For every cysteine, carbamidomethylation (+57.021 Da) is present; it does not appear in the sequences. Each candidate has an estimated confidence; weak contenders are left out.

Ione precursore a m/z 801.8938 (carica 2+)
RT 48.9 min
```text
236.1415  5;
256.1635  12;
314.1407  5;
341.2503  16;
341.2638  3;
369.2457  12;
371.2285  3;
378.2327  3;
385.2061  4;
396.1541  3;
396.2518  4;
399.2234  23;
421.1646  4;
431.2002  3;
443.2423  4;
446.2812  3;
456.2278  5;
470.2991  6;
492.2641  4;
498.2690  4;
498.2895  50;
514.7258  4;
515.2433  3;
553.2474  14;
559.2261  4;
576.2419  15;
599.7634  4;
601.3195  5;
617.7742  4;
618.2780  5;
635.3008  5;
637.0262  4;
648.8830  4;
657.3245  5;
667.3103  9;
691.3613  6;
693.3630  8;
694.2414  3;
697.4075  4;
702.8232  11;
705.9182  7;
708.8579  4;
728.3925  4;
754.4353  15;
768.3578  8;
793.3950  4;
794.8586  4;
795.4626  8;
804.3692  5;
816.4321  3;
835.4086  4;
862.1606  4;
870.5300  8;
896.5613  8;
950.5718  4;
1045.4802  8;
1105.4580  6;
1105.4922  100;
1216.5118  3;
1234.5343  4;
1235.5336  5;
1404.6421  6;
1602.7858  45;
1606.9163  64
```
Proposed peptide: VVGLEPGEFVHTFGD 75%
Fragment ions: b3 at 256.16, b4 at 369.25, internal VGLE at 399.22, y4-H2O at 421.16, a5 at 470.30, b5 at 498.29, y10++ at 553.25, y5 at 576.24, y11++ at 617.77, y11++ isotope at 618.28, y13++ at 702.82, precursor-NH3++ at 793.40, y7-H2O at 804.37, y10 at 1105.49, y11-H2O at 1216.51, y11 at 1234.53, y11 isotope at 1235.53, y13 at 1404.64, precursor at 1602.79

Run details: The biological material was derived from Caulobacter vibrioides NA1000. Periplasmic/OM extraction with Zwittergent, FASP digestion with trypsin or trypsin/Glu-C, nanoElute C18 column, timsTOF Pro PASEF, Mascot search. Sample conditions: strain: NA1000; medium: PYE. The digesting enzyme was trypsin. Mass spectrometer: timsTOF Pro.